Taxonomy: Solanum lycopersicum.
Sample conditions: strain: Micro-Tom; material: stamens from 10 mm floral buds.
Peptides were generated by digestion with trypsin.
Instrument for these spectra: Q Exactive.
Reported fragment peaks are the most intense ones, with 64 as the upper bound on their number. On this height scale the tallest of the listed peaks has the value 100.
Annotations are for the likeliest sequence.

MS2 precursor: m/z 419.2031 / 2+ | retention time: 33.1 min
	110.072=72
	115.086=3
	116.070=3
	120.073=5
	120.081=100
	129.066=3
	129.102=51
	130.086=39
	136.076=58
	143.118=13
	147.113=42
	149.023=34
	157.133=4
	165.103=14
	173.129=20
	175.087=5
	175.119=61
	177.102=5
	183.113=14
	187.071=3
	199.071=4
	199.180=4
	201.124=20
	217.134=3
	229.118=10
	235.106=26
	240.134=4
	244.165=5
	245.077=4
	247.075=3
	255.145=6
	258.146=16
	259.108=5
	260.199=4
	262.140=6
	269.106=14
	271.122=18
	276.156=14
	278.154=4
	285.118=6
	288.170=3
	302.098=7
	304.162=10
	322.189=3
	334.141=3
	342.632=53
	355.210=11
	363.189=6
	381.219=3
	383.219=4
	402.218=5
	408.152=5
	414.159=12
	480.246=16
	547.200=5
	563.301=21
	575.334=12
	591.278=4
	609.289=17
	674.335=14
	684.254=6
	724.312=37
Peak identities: 120.081 = imm. F | 129.102 = y1-H2O | 147.113 = y1 | 130.086 = y1-NH3 | 724.312 = y6 | 201.124 = a2 | 609.289 = y5 | 480.246 = y4 | 258.146 = y2-H2O | 276.156 = y2 | 229.118 = b2 | 302.098 = int(DEG) | 591.278 = y5-H2O | 334.141 = int(EGF)
ID: LDEGFEK
Est. probability: 98%
Modifications: none
Chemical formula: C37H56N8O14
Monoisotopic mass: 836.3916 Da
Precursor mass error: +0.1 ppm
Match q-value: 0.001
Protein: O-fucosyltransferase family protein (LOC101266139, A0A3Q7HCV5)
Position in protein: 235-241
Neutral mass: 836.392 Da
Residues the ladder does not order: G4-F5